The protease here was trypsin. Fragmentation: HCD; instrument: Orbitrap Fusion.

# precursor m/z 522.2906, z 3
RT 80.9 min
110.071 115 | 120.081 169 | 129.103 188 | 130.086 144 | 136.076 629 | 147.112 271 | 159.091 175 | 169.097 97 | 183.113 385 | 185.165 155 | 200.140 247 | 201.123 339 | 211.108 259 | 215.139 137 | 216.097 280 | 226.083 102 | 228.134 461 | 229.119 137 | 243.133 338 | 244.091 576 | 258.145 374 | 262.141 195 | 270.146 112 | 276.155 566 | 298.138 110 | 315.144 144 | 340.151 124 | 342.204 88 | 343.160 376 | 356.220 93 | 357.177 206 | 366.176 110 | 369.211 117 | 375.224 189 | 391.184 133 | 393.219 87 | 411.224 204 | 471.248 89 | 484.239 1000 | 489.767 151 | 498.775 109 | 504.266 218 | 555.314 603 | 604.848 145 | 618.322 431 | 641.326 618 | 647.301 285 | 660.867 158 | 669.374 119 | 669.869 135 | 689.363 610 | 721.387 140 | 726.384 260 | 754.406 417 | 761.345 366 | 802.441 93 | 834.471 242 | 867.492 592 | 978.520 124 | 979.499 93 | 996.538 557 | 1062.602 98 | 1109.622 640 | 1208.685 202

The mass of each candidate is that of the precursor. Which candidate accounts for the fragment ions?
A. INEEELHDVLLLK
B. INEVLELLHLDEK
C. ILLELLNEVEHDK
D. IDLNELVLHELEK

Answer: B

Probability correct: 0.99
Fragment ions:
imm H: 110.071
y1-H2O: 129.103
y1-NH3: 130.086
y1: 147.112
a2: 200.140
internal EV-CO: 201.123
b2-NH3: 211.108
internal LE-CO: 215.139
internal NE-CO: 216.097
internal NE-H2O: 226.083
b2: 228.134
internal EV: 229.119
internal LE: 243.133
internal NE: 244.091
y2-H2O: 258.145
y2: 276.155
b3-NH3: 340.151
internal EVL: 342.204
internal NEV: 343.160
internal LEL: 356.220
b3: 357.177
internal HLD: 366.176
y3: 391.184
internal EVLE: 471.248
y8-H2O^2: 489.767
y8^2: 498.775
y4: 504.266
y9^2: 555.314
y10^2: 604.848
y5: 641.326
y11-NH3^2: 660.867
y11^2: 669.374
y12^2: 726.384
y6: 754.406
y7: 867.492
y8-H2O: 978.520
y8-NH3: 979.499
y8: 996.538
y9: 1109.622
y10: 1208.685